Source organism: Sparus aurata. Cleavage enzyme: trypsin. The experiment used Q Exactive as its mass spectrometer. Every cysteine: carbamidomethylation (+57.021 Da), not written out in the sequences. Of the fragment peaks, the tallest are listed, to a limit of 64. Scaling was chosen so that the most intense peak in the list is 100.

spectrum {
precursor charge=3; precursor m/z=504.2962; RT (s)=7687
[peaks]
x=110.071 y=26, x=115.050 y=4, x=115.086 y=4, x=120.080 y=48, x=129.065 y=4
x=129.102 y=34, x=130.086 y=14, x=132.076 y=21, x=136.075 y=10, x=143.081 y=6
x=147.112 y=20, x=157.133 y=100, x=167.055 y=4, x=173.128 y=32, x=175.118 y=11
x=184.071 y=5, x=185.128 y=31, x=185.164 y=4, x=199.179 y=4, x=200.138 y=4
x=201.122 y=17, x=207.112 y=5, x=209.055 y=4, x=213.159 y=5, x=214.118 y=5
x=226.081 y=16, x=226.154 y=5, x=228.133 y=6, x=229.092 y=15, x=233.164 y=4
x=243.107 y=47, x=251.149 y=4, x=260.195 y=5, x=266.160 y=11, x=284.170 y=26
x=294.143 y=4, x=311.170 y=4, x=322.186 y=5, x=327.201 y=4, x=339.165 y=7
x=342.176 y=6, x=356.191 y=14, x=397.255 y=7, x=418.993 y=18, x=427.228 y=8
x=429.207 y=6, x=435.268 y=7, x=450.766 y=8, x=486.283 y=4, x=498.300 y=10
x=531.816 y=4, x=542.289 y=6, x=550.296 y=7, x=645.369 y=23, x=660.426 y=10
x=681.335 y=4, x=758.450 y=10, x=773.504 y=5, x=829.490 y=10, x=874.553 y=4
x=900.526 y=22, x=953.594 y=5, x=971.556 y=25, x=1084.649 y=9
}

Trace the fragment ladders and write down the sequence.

The neutral mass calculated from the precursor m/z 504.2962 and charge 3+ is 1509.867 Da.

y series, read from the C-terminus, beginning at water plus a proton (19.018):
y1 147.112: +128.094 = K
y2 284.170: +137.058 = H
y3 397.255: +113.085 = L/I
y4 498.300: +101.045 = T
y5 645.369: +147.069 = F
y6 758.450: +113.081 = L/I
y7 829.490: +71.040 = A
y8 900.526: +71.036 = A
y9 971.556: +71.030 = A
y10 1084.649: +113.093 = L/I
Subtracting the last y ion from MH+: 426.23 = residues left unassigned

Here is the b series, read from the N-terminus and starting from a proton (1.007):
b2 185.128: +184.121 = perhaps A + L/I (order unknown)
b4 427.228: +242.100 = perhaps N + Q (order unknown)

These singly charged ions give only part of the sequence: [gap 184.121][gap 242.100]LAAALFTLHK. Each L may be isoleucine.

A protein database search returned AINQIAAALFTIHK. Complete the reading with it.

184.121: AI, 184.121 by calculation
242.100: NQ, 242.102 by calculation
Its calculated mass is 1509.867 Da, and the precursor gives 1509.867.

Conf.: 99%
Labelled peaks:
147.112	y1
284.170	y2
397.255	y3
498.300	y4
645.369	y5
758.450	y6
829.490	y7
900.526	y8
450.766	y8++
971.556	y9
486.283	y9++
1084.649	y10
185.128	b2
427.228	b4
129.102	y1-H2O
130.086	y1-NH3
266.160	y2-H2O
157.133	a2
115.086	int AA-CO
143.081	int AA
200.138	int IN-CO
214.118	int AAA
228.133	int IN
243.107	int NQ
251.149	int IH
327.201	int IAAA
356.191	int INQ
110.071	imm. H
120.080	imm. F